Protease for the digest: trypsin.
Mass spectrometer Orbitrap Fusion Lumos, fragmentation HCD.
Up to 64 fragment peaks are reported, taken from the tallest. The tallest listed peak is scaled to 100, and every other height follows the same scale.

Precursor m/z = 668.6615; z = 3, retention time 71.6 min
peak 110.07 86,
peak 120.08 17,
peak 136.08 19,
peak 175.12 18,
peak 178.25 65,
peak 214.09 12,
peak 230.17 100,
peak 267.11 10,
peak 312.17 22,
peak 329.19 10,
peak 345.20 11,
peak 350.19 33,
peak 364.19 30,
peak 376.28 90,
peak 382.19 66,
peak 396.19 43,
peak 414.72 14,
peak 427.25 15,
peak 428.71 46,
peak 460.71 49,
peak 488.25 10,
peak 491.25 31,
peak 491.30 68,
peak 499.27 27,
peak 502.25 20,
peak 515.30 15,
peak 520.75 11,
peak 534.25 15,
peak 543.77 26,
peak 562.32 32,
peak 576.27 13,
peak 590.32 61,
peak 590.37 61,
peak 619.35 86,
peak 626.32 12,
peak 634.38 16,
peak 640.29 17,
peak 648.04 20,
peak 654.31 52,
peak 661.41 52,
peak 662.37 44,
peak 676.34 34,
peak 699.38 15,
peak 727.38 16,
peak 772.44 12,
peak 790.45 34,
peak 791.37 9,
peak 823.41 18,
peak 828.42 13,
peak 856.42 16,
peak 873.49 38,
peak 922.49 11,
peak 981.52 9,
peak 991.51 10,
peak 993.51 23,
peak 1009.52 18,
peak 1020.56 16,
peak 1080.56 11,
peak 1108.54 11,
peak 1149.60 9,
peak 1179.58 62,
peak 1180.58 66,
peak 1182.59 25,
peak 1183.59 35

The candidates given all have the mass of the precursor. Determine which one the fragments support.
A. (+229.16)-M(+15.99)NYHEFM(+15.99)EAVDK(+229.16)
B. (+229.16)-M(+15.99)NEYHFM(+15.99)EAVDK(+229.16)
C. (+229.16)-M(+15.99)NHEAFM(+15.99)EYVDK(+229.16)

Answer: A

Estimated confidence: secure
Peak annotations: 110.07: H immonium | 120.08: F immonium | 136.08: Y immonium | 230.17: intact tag | 376.28: y1+ | 396.19: b4++ | 427.25: b2-CH4SO+ | 460.71: b5++ | 491.25: b2+ | 491.30: y2+ | 534.25: b6++ | 590.32: b3-CH4SO+ | 590.37: y3+ | 626.32: a3+ | 654.31: b3+ | 661.41: y4+ | 727.38: b4-CH4SO+ | 772.44: y5-H2O+ | 790.45: y5+ | 791.37: b4+ | 856.42: b5-CH4SO+ | 873.49: y6-CH4SO+ | 1020.56: y7-CH4SO+ | 1149.60: y8-CH4SO+